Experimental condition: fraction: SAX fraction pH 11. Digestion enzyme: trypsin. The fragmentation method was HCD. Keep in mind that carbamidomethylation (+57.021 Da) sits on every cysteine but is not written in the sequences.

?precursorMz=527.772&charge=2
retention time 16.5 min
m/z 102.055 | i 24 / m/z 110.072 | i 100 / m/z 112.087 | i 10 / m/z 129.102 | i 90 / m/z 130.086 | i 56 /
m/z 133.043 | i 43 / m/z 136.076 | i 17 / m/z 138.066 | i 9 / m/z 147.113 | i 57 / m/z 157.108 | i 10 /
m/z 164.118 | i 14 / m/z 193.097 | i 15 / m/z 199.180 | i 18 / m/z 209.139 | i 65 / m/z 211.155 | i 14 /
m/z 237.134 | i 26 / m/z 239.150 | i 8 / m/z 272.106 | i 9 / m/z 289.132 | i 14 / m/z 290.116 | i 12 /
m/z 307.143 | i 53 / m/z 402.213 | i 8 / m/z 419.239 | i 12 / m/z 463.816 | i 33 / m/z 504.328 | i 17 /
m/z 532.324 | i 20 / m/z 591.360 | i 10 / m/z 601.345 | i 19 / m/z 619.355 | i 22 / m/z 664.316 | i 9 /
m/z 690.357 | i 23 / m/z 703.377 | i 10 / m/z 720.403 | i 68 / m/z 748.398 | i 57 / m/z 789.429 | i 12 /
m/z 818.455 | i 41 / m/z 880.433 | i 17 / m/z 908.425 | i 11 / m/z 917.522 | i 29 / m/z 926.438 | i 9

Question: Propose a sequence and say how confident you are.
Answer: RVYLSECK
Confidence in the match: almost certain, 99%

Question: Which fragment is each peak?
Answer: E immonium at 102.055 | R-NH3 immonium at 112.087 | y1-H2O at 129.102 | y1-NH3 at 130.086 | C(cam) immonium at 133.043 | Y immonium at 136.076 | y1 at 147.113 | b2-NH3 at 239.150 | y2-H2O at 289.132 | y2-NH3 at 290.116 | y2 at 307.143 | b3-NH3 at 402.213 | b3 at 419.239 | a4 at 504.328 | b4 at 532.324 | a5 at 591.360 | b5-H2O at 601.345 | b5 at 619.355 | a6 at 720.403 | b6 at 748.398 | a7 at 880.433 | b7 at 908.425

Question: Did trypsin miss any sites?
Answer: After R1; 1 in total.

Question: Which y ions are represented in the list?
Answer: y1 and y2.

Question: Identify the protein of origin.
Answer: Plasminogen (Plg, P20918), residues 97 to 104.